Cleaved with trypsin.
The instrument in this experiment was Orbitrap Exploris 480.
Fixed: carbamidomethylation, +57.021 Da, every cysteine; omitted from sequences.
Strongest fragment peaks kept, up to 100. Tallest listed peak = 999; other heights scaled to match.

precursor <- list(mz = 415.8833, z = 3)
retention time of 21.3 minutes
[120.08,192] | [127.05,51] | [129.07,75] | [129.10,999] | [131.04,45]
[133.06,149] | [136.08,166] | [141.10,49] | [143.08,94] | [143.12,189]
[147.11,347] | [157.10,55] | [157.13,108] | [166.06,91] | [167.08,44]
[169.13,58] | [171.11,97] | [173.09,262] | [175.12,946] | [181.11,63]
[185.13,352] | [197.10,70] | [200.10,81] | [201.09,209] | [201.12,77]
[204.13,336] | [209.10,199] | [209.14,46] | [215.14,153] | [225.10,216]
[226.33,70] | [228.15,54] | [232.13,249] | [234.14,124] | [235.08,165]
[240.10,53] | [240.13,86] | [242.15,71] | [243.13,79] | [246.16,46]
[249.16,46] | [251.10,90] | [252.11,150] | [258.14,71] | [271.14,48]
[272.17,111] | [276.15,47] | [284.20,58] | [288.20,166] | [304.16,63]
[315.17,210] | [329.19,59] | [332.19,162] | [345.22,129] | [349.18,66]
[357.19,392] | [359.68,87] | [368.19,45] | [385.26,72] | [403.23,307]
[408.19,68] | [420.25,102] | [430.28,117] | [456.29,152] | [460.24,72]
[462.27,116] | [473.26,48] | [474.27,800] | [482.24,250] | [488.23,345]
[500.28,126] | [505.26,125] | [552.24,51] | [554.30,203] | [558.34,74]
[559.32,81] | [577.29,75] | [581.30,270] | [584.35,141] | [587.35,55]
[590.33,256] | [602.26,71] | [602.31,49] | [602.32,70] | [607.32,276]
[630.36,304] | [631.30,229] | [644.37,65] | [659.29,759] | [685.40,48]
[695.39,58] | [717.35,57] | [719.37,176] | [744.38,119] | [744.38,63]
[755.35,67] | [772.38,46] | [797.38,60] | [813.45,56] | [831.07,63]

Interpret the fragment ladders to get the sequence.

The 3+ precursor at m/z 415.8833 corresponds to a neutral mass of 1244.628 Da.

y fragments, read from the C-terminus, starting with one water and one proton (19.018):
y1 147.11: +128.09 = K
y2 204.13: +57.02 = G
y3 332.19: +128.06 = Q
y4 403.23: +71.04 = A
y5 474.27: +71.04 = A
y6 587.35: +113.08 = L/I
y7 644.37: +57.02 = G
Last y ion to MH+: 601.27 = residues not identified by this step

The b series goes from the N-terminus, and its starting value is a proton (1.007):
b2 228.15: +227.14 = a gap, perhaps A + R, or L/I + N, or Q + V
b3 357.19: +129.04 = E
b4 488.23: +131.04 = M
b6 659.29: +171.06 = a gap, perhaps G + N
b7 772.38: +113.09 = L/I

The complement of y 644.37 lies 114.04 from b 488.23: N

So far the sequence reads <gap 227.14>EMNGLAAQGK, with masses in place of the unread parts. L = Leu or Ile.

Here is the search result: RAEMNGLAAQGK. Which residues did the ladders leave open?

- RA: calculated 227.138, observed 227.14
Total: 1244.630 Da calculated, 1244.628 Da from the precursor.

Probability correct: 99%
Fragment ions: 129.10 [y1-H2O] | 147.11 [y1] | 204.13 [y2] | 228.15 [b2] | 242.15 [int GLA] | 271.14 [int AAQ] | 315.17 [y3-NH3] | 329.19 [a3] | 332.19 [y3] | 357.19 [b3] | 403.23 [y4] | 460.24 [a4] | 474.27 [y5] | 488.23 [b4] | 587.35 [y6] | 631.30 [a6] | 644.37 [y7] | 659.29 [b6] | 744.38 [a7] | 755.35 [b7-NH3] | 772.38 [b7]